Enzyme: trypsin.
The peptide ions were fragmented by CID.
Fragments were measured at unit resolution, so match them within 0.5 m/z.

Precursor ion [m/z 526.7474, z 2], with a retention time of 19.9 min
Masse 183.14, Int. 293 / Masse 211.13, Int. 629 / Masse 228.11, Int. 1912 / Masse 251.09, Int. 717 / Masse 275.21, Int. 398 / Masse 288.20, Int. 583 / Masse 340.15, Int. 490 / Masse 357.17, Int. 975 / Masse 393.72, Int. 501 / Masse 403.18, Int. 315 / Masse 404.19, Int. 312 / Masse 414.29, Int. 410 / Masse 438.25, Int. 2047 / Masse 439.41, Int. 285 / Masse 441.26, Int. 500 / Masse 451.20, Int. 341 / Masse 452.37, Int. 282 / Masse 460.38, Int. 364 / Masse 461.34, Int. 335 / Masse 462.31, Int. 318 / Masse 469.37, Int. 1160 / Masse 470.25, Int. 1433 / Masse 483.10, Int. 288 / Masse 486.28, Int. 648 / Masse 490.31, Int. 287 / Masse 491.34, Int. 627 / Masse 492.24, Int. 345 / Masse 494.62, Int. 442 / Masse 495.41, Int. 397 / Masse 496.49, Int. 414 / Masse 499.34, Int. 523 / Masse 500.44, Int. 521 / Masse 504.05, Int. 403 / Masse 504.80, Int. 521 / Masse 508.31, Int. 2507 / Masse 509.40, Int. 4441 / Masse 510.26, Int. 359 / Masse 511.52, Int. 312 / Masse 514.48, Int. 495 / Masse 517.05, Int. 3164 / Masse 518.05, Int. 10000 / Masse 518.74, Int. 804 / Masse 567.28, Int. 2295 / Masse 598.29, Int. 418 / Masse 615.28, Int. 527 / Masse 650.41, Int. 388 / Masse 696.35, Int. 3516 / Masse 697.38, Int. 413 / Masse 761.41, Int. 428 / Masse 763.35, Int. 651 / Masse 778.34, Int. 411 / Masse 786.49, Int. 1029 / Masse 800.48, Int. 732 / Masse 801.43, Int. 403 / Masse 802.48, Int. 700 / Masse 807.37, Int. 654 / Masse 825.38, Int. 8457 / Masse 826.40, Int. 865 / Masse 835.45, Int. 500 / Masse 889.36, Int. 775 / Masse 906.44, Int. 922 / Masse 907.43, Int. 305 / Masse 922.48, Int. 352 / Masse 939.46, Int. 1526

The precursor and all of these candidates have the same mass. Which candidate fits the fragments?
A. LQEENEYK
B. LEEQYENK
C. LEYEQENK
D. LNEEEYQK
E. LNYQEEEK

Answer D: LNEEEYQK.

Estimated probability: 0.99
Assignments: y2+ at 275.21, y3+ at 438.25, y4+ at 567.28, y5+ at 696.35, y6+ at 825.38, y7+ at 939.46, y7++ at 470.25, b2+ at 228.11, b3+ at 357.17, b4+ at 486.28, b5+ at 615.28, b6+ at 778.34, b7+ at 906.44, y6-H2O+ at 807.37, y7-NH3+ at 922.48, b2-NH3+ at 211.13, b3-NH3+ at 340.15, b5-NH3+ at 598.29, b6-NH3+ at 761.41, b7-NH3+ at 889.36, prec-H2O++ at 518.05, y3+ 13C at 439.41, y5+ 13C at 697.38, y6+ 13C at 826.40, b7+ 13C at 907.43